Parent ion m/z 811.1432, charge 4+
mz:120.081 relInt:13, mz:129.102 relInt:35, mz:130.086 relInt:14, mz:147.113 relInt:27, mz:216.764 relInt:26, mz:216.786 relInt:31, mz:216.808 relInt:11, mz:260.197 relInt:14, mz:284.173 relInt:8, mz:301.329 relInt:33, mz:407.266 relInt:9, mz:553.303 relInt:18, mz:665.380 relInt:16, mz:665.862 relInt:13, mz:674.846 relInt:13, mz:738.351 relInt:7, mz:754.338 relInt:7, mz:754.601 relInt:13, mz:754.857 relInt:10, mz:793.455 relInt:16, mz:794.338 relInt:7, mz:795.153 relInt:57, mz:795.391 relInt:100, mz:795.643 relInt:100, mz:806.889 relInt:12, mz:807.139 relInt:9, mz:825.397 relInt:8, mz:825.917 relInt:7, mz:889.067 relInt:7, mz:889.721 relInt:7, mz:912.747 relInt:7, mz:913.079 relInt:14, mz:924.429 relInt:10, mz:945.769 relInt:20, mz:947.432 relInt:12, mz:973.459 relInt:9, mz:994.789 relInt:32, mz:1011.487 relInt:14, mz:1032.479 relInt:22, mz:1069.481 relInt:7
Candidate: VKPPRPRAPESDM[Oxidation]GDEDQDQERDAVFLK
Match probability: 90%
PTMs: oxidation on M13
Precursor error: -1.0 ppm
Matched intensity: 38%
Cleavages seen: 9 of 27
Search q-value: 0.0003
Source protein: Band 4.1-like protein 1 (Epb41l1, Q9Z2H5)
Organism: Mus musculus
Peak assignments:
  147.113 y1
  260.197 y2
  407.266 y3
  553.303 y9(2+)
  674.846 y11(2+)
  665.862 b12(2+)
  825.397 b15(2+)
  947.432 b17(2+)
  889.067 b23(3+)
  912.747 b24(3+)
  945.769 b25(3+)
  994.789 b26(3+)
  1032.479 b27(3+)
  129.102 y1-H2O
  130.086 y1-NH3
  806.889 prec-NH3(4+)
  120.081 immonium F
  807.139 prec-NH3(4+) isotope
  913.079 b24(3+) isotope

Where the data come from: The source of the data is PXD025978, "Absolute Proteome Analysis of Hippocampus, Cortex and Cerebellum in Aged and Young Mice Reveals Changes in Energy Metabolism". Organism of origin: Mus musculus. Recorded for this sample: strain: C57BL/10J; extract: SDS lysate, MED FASP LysC and trypsin digest. Digested with trypsin. How were the spectra acquired? On Q Exactive HF, using HCD.